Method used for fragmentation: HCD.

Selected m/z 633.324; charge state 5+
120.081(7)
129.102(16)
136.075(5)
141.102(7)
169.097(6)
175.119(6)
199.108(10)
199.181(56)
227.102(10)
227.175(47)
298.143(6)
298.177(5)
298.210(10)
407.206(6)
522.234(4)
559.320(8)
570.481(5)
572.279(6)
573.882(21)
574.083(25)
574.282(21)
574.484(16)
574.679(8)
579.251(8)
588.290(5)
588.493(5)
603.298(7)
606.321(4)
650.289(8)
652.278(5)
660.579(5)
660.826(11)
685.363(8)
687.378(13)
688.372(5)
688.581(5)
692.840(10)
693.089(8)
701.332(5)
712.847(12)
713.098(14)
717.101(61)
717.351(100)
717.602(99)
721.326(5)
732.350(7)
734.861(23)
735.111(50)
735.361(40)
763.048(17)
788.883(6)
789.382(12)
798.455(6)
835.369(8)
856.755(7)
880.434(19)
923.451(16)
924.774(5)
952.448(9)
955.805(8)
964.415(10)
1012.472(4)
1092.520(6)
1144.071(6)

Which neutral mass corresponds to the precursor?
3161.584 Da, i.e. (m/z − 1.00728) × 5.

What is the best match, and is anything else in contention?
LLAPEAGSHPQQTQKLEEIKENAQDTMR
P(correct): 99%

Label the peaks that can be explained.
ion	m/z
y1	175.119
a2	199.181
b2	227.175
b3	298.210
y3	407.206
y4	522.234
y25^5	573.882
y25^5 isotope	574.083
y25^5 2nd isotope	574.282
y25^5 3rd isotope	574.484
int(PEAGSH)	579.251
y10++	603.298
b12-H2O++	606.321
y5	650.289
y6	721.326
y12++	732.350
y19+++	763.048
y13++	788.883
y7	835.369
y22+++	856.755
y23+++	880.434
y24+++	923.451
y25+++	955.805
y8	964.415
y9	1092.520
y19++	1144.071